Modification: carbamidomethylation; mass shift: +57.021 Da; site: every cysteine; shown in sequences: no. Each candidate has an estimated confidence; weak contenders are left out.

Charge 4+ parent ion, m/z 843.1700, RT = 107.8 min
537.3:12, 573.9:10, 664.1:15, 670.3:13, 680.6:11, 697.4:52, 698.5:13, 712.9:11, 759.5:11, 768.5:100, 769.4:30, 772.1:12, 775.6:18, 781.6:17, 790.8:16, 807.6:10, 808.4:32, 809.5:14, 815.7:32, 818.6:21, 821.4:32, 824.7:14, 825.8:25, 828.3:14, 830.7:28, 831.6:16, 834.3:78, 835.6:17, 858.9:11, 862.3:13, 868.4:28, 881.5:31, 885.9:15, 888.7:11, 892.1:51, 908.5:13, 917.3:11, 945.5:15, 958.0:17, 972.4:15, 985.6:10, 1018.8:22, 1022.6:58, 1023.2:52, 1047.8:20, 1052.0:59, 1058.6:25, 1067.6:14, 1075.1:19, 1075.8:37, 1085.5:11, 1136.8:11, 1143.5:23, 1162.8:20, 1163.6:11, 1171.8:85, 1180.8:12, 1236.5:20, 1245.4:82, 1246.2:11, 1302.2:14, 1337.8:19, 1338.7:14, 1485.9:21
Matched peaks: y5 (537.3); y6 (697.4); y7 (768.5); y8 (881.5); y10 (1085.5); y13 2+ (664.1); y16 2+ (858.9); y28 3+ (1047.8); b13 2+ (759.5); b14 2+ (828.3); b16 2+ (958.0); b17 2+ (1022.6); b20 2+ (1143.5); b21 2+ (1171.8); b21 3+ (781.6); b22 2+ (1245.4); b22 3+ (830.7); b23 3+ (868.4); b24 3+ (892.1); b25 3+ (945.5); b27 3+ (1018.8); b28 3+ (1052.0); y10-H2O (1067.6); b8-NH3 (908.5); b21-H2O 2+ (1162.8); y6 isotope (698.5); y7 isotope (769.4)
Rank 1: TQQNINILKEDGYHFIEPGSGFLACGYVAK
Confidence: almost certain
Elemental formula: C152H229N39O46S
Monoisotopic mass: 3368.6500 Da
Error: +0.3 ppm
Explained intensity: 54%
Bond coverage: 13 of 29
From protein: Coenzyme A biosynthesis bifunctional protein CoaBC (coaBC, A0A0H3KCD1)
Location: 130-159
Observed mass: 3368.651 Da

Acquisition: The biological material was derived from Staphylococcus aureus subsp. aureus str. Newman. The sample: strain: Newman; material: cells; medium: chemically defined medium without methionine; treatment: methionine addition after methionine deprivation; dose: 10 mM methionine; time: 240 min after methionine addition; method: Orbitrap Elite, label-free. Peptides were produced with trypsin as the protease. Ion dissociation was performed by CID. Fragments were measured at unit resolution, so match them within 0.5 m/z.